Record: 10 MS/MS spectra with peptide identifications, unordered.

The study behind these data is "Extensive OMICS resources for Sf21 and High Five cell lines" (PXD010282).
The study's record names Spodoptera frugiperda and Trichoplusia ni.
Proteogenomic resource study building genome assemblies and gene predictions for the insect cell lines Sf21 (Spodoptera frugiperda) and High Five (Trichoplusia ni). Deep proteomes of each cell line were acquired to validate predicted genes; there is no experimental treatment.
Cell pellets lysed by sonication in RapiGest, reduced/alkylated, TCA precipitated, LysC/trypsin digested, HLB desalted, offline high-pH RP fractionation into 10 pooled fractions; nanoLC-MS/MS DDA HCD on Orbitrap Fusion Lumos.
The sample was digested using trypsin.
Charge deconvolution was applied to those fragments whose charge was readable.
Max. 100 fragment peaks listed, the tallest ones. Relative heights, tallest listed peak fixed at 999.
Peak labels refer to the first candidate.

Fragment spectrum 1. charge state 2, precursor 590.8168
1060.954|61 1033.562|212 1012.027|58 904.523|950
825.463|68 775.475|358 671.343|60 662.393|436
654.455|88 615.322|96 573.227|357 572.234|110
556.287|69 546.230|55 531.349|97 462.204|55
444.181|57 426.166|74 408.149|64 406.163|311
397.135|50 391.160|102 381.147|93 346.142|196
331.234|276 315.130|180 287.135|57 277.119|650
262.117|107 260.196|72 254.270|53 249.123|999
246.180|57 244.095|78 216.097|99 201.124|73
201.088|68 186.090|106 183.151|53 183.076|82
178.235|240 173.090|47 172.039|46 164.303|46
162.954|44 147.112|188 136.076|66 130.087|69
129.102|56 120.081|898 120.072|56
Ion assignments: 120.081 = F immonium, 129.102 = y1-H2O, 130.087 = y1-NH3, 147.112 = y1, 201.124 = internal TV, 249.123 = a2, 260.196 = y2, 277.119 = b2, 331.234 = y3, 406.163 = b3, 531.349 = y5, 662.393 = y6, 775.475 = y7, 904.523 = y8, 1033.562 = y9
Likeliest peptide: FEEIMTVALK - 0.99
PTMs: none | Calculated mass: 1179.6209 Da | Cleavages seen: 8 of 9 | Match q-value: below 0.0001 | From protein: MMS19 nucleotide excision repair protein (LOC113505769, A0A7E5WW46)

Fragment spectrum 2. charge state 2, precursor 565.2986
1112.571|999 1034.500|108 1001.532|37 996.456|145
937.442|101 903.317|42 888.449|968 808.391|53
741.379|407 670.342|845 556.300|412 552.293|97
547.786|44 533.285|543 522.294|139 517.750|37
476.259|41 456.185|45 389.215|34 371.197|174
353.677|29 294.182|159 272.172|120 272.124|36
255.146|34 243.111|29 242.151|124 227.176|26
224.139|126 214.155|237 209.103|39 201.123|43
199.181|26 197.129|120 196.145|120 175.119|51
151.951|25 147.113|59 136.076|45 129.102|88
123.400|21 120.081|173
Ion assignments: 120.081 = F immonium, 175.119 = y1, 209.103 = internal AH, 214.155 = a2, 224.139 = b2-H2O, 242.151 = b2, 255.146 = y2-NH3, 272.172 = y2, 371.197 = y7 2+, 389.215 = b3, 476.259 = y4, 533.285 = y5, 556.300 = prec-H2O 2+, 670.342 = y6, 741.379 = y7, 888.449 = y8, 1001.532 = y9
Likeliest peptide: QLFAHGGFPR - 0.99
PTMs: none | Calculated mass: 1128.5829 Da | Cleavages seen: 8 of 9 | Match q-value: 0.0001 | From protein: Small ribosomal subunit protein mS29 (LOC113496668, A0A7E5VUE2)

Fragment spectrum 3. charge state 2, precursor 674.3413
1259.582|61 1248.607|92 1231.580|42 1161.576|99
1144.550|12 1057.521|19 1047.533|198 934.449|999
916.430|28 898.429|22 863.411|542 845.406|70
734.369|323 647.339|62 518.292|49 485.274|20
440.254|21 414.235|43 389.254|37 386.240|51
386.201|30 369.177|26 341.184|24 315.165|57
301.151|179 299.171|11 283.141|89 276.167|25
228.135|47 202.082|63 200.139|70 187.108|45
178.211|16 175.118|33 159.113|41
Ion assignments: 159.113 = a2, 175.118 = y1, 187.108 = b2, 200.139 = internal NL-CO, 202.082 = internal SN, 228.135 = internal NL, 276.167 = y2, 283.141 = b3-H2O, 299.171 = internal NLA, 301.151 = b3, 315.165 = internal SNL, 386.201 = internal SNLA, 386.240 = a4, 389.254 = y3, 414.235 = b4, 485.274 = b5, 518.292 = y4, 647.339 = y5, 734.369 = y6, 845.406 = y7-H2O, 863.411 = y7, 916.430 = y8-H2O, 934.449 = y8, 1047.533 = y9, 1144.550 = y10-NH3, 1161.576 = y10, 1231.580 = y11-NH3, 1248.607 = y11
Likeliest peptide: VSNLAESEELTR - 0.99
PTMs: none | Calculated mass: 1346.6678 Da | Cleavages seen: 11 of 11 | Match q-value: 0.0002

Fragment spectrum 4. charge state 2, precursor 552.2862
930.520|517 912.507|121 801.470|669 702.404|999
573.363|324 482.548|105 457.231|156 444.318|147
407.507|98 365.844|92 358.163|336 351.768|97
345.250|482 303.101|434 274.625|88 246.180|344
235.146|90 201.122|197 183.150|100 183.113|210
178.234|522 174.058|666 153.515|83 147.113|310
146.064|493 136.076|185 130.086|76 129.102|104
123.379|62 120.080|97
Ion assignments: 129.102 = y1-H2O, 130.086 = y1-NH3, 146.064 = a1, 147.113 = y1, 174.058 = b1, 246.180 = y2, 303.101 = b2, 345.250 = y3, 358.163 = internal EVE, 444.318 = y4, 457.231 = internal VEEV, 573.363 = y5, 702.404 = y6, 801.470 = y7, 912.507 = y8-H2O, 930.520 = y8
Likeliest peptide: [Acetyl]-MEVEEVVVK - 0.99
PTMs: acetylation on the N-terminus | Calculated mass: 1102.5580 Da | Cleavages seen: 8 of 8 | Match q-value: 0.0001 | From protein: Gastrula zinc finger protein XlCGF57.1-like (LOC113505518, A0A7E5WUW0)

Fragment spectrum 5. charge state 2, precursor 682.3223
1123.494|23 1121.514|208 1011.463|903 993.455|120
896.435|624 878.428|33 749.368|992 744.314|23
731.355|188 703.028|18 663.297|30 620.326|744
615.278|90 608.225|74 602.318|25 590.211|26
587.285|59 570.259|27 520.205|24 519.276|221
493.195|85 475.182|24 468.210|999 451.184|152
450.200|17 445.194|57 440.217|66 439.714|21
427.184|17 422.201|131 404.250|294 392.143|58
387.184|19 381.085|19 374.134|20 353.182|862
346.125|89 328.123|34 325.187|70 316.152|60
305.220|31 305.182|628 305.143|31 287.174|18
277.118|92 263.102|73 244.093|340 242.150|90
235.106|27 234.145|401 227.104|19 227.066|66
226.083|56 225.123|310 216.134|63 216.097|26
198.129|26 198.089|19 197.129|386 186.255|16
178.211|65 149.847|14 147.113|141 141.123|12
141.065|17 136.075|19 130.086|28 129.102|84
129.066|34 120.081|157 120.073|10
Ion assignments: 120.081 = F immonium, 129.102 = y1-H2O, 130.086 = y1-NH3, 147.113 = y1, 197.129 = a2, 216.097 = internal QD-CO, 216.134 = y2-H2O, 225.123 = b2, 234.145 = y2, 235.106 = internal DF-CO, 242.150 = internal LQ, 244.093 = internal QD, 263.102 = internal DF, 277.118 = internal FE, 287.174 = y3-H2O, 305.182 = y3, 316.152 = internal TDV, 325.187 = a3, 346.125 = internal ETD, 353.182 = b3, 374.134 = internal DFE-H2O, 387.184 = internal TDVA, 392.143 = internal DFE, 404.250 = y4, 439.714 = y8-H2O 2+, 440.217 = a4, 445.194 = internal ETDV, 450.200 = b4-H2O, 451.184 = b4-NH3, 468.210 = b4, 493.195 = internal DFET, 519.276 = y5, 520.205 = internal QDFE, 570.259 = y10 2+, 587.285 = a5, 602.318 = y6-H2O, 615.278 = b5, 620.326 = y6, 731.355 = y7-H2O, 744.314 = b6, 749.368 = y7, 878.428 = y8-H2O, 896.435 = y8, 993.455 = y9-H2O, 1011.463 = y9, 1121.514 = y10-H2O
Likeliest peptide: [Gln->pyro-Glu]-QLQDFETDVASK - 0.99
PTMs: cyclisation to pyroglutamate on the N-terminus | Calculated mass: 1362.6303 Da | Cleavages seen: 10 of 11 | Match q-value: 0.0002 | From protein: Tripeptidyl-peptidase 2 (LOC113501996, A0A7E5WG84)

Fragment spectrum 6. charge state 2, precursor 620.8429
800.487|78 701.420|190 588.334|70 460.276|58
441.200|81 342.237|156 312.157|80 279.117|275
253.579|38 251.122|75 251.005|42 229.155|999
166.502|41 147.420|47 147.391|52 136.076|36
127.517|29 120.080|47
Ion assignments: 312.157 = b3, 441.200 = b4, 460.276 = y4, 588.334 = y5, 701.420 = y6, 800.487 = y7
Likeliest peptide: [Gln->pyro-Glu]-QVTEVLQELAK - 0.99
PTMs: cyclisation to pyroglutamate on the N-terminus | Calculated mass: 1239.6711 Da | Cleavages seen: 5 of 10 | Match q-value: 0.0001 | From protein: Glutaredoxin-3 (LOC113505840, A0A7E5WW12)

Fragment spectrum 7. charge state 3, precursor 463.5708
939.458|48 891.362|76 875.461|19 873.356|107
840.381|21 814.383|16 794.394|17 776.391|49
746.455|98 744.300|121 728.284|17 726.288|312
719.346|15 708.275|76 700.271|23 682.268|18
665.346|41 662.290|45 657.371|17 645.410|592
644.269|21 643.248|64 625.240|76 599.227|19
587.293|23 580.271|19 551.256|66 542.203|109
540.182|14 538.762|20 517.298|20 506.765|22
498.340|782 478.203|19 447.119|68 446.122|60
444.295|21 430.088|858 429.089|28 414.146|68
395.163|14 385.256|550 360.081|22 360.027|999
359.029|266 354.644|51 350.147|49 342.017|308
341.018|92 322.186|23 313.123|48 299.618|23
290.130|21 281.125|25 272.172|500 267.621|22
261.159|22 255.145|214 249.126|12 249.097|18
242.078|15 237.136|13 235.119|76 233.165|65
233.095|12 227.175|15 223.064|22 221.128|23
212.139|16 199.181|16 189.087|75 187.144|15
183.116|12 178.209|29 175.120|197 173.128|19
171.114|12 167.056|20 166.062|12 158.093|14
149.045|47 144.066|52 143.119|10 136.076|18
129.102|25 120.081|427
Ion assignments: 120.081 = F immonium, 158.093 = y1-NH3, 175.120 = y1, 199.181 = internal II-CO, 221.128 = internal TF-CO, 227.175 = internal II, 233.165 = internal FI-CO, 249.126 = internal TF, 255.145 = y2-NH3, 261.159 = internal FI, 272.172 = y2, 313.123 = b5-H2O 2+, 350.147 = b3-CH4SO, 385.256 = y3, 414.146 = b3, 478.203 = b4-CH4SO, 498.340 = y4, 542.203 = b4, 625.240 = b5-H2O, 643.248 = b5, 645.410 = y5, 726.288 = b6-H2O, 744.300 = b6, 746.455 = y6, 873.356 = b7-H2O, 891.362 = b7
Likeliest peptide: M[Oxidation]EHQTTFIIPR - 0.99
PTMs: oxidation on M1 | Calculated mass: 1387.6918 Da | Cleavages seen: 8 of 10 | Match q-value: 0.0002 | From protein: tRNA (Guanine-N(7)-)-methyltransferase non-catalytic subunit wuho (LOC113500666, A0A7E5W9K8)

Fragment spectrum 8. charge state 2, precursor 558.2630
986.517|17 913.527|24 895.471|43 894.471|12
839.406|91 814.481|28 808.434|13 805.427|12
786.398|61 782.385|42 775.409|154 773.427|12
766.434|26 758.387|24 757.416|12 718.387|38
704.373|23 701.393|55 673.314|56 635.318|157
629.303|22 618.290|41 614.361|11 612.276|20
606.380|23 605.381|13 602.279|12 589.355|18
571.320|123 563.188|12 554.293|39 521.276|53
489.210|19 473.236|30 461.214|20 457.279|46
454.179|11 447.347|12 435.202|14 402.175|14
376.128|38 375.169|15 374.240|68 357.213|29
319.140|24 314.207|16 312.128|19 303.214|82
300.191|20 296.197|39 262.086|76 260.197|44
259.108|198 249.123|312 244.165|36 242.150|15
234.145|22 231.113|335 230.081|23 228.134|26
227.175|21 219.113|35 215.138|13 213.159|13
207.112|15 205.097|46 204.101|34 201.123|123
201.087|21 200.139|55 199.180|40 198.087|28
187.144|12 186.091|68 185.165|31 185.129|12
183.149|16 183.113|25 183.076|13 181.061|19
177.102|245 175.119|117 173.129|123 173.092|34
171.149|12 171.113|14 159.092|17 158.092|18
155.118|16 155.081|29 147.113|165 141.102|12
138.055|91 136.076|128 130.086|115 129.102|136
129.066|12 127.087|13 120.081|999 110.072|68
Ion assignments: 120.081 = F immonium, 129.102 = y1-H2O, 130.086 = y1-NH3, 147.113 = y1, 249.123 = a2, 259.108 = b2-H2O, 260.197 = y2, 319.140 = internal GFN, 357.213 = y3-NH3, 374.240 = y3, 375.169 = internal M[Oxidation]NI, 376.128 = internal NM[Oxidation]N, 457.279 = y4-CH4SO, 489.210 = internal NM[Oxidation]NI, 521.276 = y4, 571.320 = y5-CH4SO, 618.290 = y5-NH3, 635.318 = y5, 718.387 = y6-CH4SO, 775.409 = y7-CH4SO, 782.385 = y6, 839.406 = y7
Likeliest peptide: EFGFNM[Oxidation]NIK - 0.99
PTMs: oxidation on M6 | Calculated mass: 1114.5117 Da | Cleavages seen: 7 of 8 | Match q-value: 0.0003

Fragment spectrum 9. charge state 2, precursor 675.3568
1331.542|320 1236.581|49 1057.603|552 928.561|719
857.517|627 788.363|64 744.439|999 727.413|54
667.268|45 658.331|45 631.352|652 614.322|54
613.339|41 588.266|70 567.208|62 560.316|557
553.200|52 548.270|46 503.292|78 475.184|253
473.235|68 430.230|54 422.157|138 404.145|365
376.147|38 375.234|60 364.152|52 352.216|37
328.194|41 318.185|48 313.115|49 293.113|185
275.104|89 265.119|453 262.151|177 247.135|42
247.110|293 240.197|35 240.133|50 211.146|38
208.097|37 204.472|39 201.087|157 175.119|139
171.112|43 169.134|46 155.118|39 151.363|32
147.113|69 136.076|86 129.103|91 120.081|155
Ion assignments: 136.076 = Y immonium, 175.119 = y1, 201.087 = internal EA, 262.151 = y2, 265.119 = a2, 275.104 = b2-H2O, 293.113 = b2, 364.152 = internal YEA, 375.234 = y3, 404.145 = b3-H2O, 422.157 = b3, 475.184 = b4-H2O, 503.292 = y4, 588.266 = b5-H2O, 613.339 = y5-H2O, 614.322 = y5-NH3, 631.352 = y5, 727.413 = y6-NH3, 744.439 = y6, 857.517 = y7, 928.561 = y8, 1057.603 = y9
Likeliest peptide: EYEALLQQLSR - 0.99
PTMs: none | Calculated mass: 1348.6987 Da | Cleavages seen: 9 of 10 | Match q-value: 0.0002

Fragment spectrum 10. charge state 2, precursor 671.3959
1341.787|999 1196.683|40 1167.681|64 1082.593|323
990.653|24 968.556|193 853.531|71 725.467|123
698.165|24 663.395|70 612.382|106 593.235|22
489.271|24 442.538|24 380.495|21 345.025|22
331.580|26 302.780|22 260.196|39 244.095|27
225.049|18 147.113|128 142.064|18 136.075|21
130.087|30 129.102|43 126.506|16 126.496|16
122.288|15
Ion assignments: 129.102 = y1-H2O, 130.087 = y1-NH3, 147.113 = y1, 260.196 = y2, 489.271 = y4, 612.382 = b5, 725.467 = b6, 853.531 = b7, 968.556 = b8, 1082.593 = b9, 1167.681 = y10-H2O, 1341.787 = prec
Likeliest peptide: RLQTILQDNIK - 0.99
PTMs: none | Calculated mass: 1340.7776 Da | Cleavages seen: 6 of 10 | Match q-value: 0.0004 | From protein: Dolichyl-diphosphooligosaccharide--protein glycosyltransferase subunit 2 (LOC113496346, A0A7E5VSK8)